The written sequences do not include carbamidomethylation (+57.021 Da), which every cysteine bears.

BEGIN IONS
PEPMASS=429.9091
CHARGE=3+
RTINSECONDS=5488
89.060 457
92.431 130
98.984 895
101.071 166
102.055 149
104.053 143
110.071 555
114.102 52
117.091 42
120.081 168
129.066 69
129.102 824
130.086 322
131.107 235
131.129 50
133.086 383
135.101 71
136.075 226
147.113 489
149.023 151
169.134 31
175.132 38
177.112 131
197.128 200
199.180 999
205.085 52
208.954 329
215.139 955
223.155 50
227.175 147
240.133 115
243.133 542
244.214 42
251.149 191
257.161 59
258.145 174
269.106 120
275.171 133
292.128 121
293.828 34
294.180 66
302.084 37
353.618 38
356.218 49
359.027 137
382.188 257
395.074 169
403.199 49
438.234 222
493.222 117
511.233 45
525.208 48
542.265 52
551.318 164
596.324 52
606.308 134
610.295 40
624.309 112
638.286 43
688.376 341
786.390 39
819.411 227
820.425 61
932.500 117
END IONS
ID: LLEIMHLYQK
Certainty: 0.99
Modified residues: none
Precursor mass error: -0.2 ppm
Matched intensity: 46%
Bonds covered: 8 of 9
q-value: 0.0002
Observed mass: 1286.705 Da
Order not fixed by the main ion series: none
Annotated peaks: Q immonium (101.071), E immonium (102.055), M immonium (104.053), H immonium (110.071), y1-H2O (129.102), y1-NH3 (130.086), Y immonium (136.075), y1 (147.113), a2 (199.180), b2 (227.175), y2-H2O (257.161), y2-NH3 (258.145), y2 (275.171), b3 (356.218), int. IMH (382.188), y3 (438.234), int. EIMH (511.233), y4 (551.318), y5 (688.376), y6 (819.411), y7 (932.500)

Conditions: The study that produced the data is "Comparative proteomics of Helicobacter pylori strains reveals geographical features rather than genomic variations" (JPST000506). The peptides result from digestion with trypsin.